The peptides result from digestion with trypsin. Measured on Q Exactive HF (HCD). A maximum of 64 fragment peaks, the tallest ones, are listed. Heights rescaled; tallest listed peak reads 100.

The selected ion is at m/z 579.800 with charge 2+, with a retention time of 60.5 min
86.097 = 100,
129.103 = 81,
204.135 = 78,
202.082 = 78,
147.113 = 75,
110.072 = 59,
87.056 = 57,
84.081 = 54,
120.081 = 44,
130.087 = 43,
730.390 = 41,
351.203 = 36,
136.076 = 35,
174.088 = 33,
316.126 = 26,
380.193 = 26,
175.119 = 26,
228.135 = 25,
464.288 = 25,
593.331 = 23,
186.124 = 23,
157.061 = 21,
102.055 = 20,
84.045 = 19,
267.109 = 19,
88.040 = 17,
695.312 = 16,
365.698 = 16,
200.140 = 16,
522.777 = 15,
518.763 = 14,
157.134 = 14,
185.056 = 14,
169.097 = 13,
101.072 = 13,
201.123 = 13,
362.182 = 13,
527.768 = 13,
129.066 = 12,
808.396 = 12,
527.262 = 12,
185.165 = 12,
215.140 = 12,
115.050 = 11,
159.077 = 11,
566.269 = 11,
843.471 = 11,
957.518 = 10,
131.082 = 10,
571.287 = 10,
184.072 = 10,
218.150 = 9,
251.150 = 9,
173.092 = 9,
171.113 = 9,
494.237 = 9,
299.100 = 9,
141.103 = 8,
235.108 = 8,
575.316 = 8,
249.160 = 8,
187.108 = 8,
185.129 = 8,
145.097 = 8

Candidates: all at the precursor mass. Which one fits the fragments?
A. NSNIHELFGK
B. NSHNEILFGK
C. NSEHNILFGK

Candidate A. Matching the b and y ions to the spectrum gives 15 for A, 9 for B and 9 for C.

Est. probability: 99%
Explained peaks:
- E-H2O immonium, 84.05
- K-NH3 immonium, 84.08
- L/I immonium, 86.10
- a1, 87.06
- E immonium, 102.06
- H immonium, 110.07
- F immonium, 120.08
- y1-H2O, 129.10
- y1-NH3, 130.09
- y1, 147.11
- a2, 174.09
- b2-H2O, 184.07
- b2-NH3, 185.06
- y2-H2O, 186.12
- y2-NH3, 187.11
- int(NI-CO), 200.14
- b2, 202.08
- y2, 204.14
- int(NI), 228.14
- int(IH), 251.15
- int(HE), 267.11
- b3-NH3, 299.10
- b3, 316.13
- y3, 351.20
- int(IHE-H2O), 362.18
- y6^2, 365.70
- int(IHE), 380.19
- y4, 464.29
- int(NIHE), 494.24
- y9^2, 522.78
- int(HELF), 527.26
- b5, 566.27
- precursor-NH3^2, 571.29
- y5-H2O, 575.32
- y5, 593.33
- b6, 695.31
- y6, 730.39
- b7, 808.40
- y7, 843.47
- y8, 957.52